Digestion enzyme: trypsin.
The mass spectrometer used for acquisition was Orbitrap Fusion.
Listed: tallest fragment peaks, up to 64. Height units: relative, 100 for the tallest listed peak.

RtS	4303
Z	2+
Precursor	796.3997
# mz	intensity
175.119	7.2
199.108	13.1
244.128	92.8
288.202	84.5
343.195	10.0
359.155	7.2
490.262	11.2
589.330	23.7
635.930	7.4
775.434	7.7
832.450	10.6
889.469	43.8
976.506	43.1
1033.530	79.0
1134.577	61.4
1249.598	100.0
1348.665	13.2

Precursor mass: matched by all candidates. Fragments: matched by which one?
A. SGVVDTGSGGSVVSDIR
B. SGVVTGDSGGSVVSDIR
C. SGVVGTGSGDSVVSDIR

SGVVDTGSGGSVVSDIR, candidate A. Matched ions (b and y): 14 for A, 12 for B and 9 for C.

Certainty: firm
Interpreted peaks: {"y1": 175.12, "b3": 244.13, "y2": 288.20, "b4": 343.20, "y4": 490.26, "y5": 589.33, "y7": 775.43, "y8": 832.45, "y9": 889.47, "y10": 976.51, "y11": 1033.53, "y12": 1134.58, "y13": 1249.60, "y14": 1348.67}